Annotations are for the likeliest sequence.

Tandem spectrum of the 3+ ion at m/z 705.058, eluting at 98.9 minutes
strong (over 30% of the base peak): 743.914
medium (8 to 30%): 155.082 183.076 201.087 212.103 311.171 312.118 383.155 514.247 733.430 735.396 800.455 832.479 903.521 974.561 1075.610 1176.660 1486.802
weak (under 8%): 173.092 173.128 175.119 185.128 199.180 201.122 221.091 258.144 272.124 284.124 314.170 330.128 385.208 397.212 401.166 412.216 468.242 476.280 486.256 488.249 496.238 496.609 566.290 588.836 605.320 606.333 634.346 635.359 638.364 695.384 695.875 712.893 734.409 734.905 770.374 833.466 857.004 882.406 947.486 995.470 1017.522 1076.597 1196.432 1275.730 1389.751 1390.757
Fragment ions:
- a2, 173.092
- VT-28 internal, 173.128
- y1, 175.119
- b2-18, 183.076
- AL internal, 185.128
- b2, 201.087
- VT internal, 201.122
- PN internal, 212.103
- KE internal, 258.144
- AEA internal, 272.124
- PNV internal, 311.171
- b3-18, 312.118
- EAL internal, 314.170
- b3, 330.128
- b4-18, 383.155
- AEAL internal, 385.208
- b4, 401.166
- PNVT internal, 412.216
- y4, 476.280
- a5, 486.256
- b5-18, 496.238
- b5, 514.247
- y11^2+, 588.836
- y5, 605.320
- y12^2+, 638.364
- y13^2+, 695.384
- y6, 733.430
- y14-18^2+, 734.905
- y14-17^2+, 735.396
- y14^2+, 743.914
- y15^2+, 800.455
- y7, 832.479
- y16^2+, 857.004
- y8, 903.521
- y9, 974.561
- y10, 1075.610
- y11, 1176.660
- y12, 1275.730
- y13, 1389.751
- y13 isotope, 1390.757
- y14, 1486.802
ID: EAEALIPNVTTAAVKETISR, very strong
Modified residues: none
Formula: C91H157N25O32
Bond coverage: 16 of 19
Protein's organism: Bacillus atrophaeus
Measured neutral mass: 2112.152 Da
Residues the ladder does not order: E1-A2, T17-S19

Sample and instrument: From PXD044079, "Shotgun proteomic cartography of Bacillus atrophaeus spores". The sample is from Bacillus atrophaeus ATCC 9372. Digested with trypsin. Instrument of acquisition: Q Exactive HF.